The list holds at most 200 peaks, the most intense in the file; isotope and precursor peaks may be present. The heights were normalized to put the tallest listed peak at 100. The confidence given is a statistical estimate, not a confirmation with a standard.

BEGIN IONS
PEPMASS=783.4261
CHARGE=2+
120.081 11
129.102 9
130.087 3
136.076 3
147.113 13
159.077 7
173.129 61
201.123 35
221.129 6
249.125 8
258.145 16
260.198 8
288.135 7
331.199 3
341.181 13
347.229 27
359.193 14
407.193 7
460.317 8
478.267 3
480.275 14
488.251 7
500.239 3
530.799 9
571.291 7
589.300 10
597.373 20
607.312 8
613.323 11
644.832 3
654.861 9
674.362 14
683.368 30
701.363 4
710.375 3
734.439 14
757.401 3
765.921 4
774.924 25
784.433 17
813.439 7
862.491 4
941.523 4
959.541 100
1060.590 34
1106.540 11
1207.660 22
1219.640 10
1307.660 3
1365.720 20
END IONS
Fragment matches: 147.113 is y1 | 260.198 is y2 | 347.229 is y3 | 460.317 is y4 | 597.373 is y5 | 734.439 is y6 | 862.491 is y7 | 959.541 is y8 | 480.275 is y8^2 | 1060.590 is y9 | 530.799 is y9^2 | 1207.660 is y10 | 654.861 is y11^2 | 1365.720 is y12 | 683.368 is y12^2 | 201.123 is b2 | 258.145 is b3 | 359.193 is b4 | 607.312 is b6 | 1106.540 is b10 | 710.375 is b13^2 | 129.102 is y1-18 | 130.087 is y1-17 | 674.362 is y12-18^2 | 341.181 is b4-18 | 488.251 is b5-18 | 589.300 is b6-18 | 644.832 is b12-18^2 | 701.363 is b13-18^2 | 173.129 is a2 | 331.199 is a4 | 159.077 is int(GT) | 221.129 is int(TF-28) | 249.125 is int(TF) | 407.193 is int(GTFT) | 500.239 is int(PQHH) | 613.323 is int(PQHHI) | 120.081 is immonium F
Call: SLGTFTPQHHISLK
Confidence in the match: 99%
PTMs: none; Monoisotopic mass: 1564.8362 Da; Error: +0.9 ppm; Matched intensity: 87%; Bond coverage: 12 of 13; Neutral mass: 1564.838 Da; Order not fixed by the main ion series: S1-L2

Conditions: The biological material was derived from Mus musculus. Experimental condition: material: brain. Enzyme: trypsin. For these measurements the instrument was Q Exactive.